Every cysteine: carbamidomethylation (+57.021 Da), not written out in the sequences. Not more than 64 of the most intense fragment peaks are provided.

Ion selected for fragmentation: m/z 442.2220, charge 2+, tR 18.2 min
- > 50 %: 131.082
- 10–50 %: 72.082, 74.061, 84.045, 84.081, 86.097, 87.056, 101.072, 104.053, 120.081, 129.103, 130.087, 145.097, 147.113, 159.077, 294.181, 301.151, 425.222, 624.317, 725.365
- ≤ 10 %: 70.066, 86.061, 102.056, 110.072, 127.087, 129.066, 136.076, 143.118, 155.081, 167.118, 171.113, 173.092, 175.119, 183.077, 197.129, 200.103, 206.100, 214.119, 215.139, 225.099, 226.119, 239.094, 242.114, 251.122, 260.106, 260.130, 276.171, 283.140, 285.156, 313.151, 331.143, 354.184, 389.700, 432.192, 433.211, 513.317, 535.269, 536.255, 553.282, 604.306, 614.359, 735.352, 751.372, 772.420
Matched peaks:
- 147.113: y1 +K
- 294.181: y2 +F
- 425.222: y3 +M
- 553.282: y4 +Q
- 624.317: y5 +A
- 725.365: y6 +T
- 159.077: b2 +SA
- 129.103: y1-H2O
- 130.087: y1-NH3
- 276.171: y2-H2O
- 535.269: y4-H2O
- 536.255: y4-NH3
- 354.184: y6-H2O 2+
- 389.700: y7-H2O 2+
- 242.114: b3-H2O
- 313.151: b4-H2O
- 131.082: a2
- 145.097: AT-CO internal
- 155.081: AT-H2O internal
- 173.092: AT internal
- 200.103: AQ internal
- 260.106: QM internal
- 283.140: TAQ-H2O internal
- 301.151: TAQ internal
- 331.143: AQM internal
- 432.192: TAQM internal
- 74.061: imm(T)
- 84.045: imm(Q-NH3)
- 84.081: imm(K-NH3)
- 101.072: imm(Q)
- 104.053: imm(M)
- 120.081: imm(F)
Proposed peptides:
#1 SATAQMFK, very strong
Modified residues: none; Formula: C38H62N10O12S; Precursor mass error: +2.8 ppm; Cleavages seen: 6 of 7; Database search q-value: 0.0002; Measured neutral mass: 882.429 Da; Order taken from the database: S1-A2

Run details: Proteolysis was carried out with trypsin. MS/MS fragmentation: HCD.